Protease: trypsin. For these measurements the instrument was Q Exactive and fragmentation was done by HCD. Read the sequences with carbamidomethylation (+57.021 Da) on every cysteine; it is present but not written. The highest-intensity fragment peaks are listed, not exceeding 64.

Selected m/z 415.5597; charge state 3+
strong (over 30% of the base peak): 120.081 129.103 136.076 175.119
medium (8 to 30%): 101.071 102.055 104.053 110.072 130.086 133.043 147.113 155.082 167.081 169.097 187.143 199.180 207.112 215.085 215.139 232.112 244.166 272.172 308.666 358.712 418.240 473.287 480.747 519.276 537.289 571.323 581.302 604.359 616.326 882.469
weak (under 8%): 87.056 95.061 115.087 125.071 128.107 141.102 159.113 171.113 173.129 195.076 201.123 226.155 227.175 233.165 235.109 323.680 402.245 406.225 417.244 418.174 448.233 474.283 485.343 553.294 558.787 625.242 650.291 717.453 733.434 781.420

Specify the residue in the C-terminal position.
R, arginine.

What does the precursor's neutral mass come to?
Evaluating 3 × (m/z − 1.00728) gives 1243.657 Da.

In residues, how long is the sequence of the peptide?
Residues: 10.

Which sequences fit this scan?
KSFTSLYKDR
How sure: firm

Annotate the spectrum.
y1 (175.119) | imm F (120.081) | imm Y (136.076) | y4 (581.302) | y7 (882.469) | y3 (418.240) | y9(2+) (558.787) | y6 (781.420) | b6-H2O(2+) (323.680)

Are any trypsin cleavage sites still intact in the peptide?
2 missed: after K1 and K8.

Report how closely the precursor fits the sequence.
Using the theoretical m/z of 415.5593, one obtains an error of +0.9 ppm.

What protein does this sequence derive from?
Centrosomal protein of 170 kDa (CEP170, Q5SW79, Homo sapiens), residues 957 to 966; it is shared, with other genes numbering 1.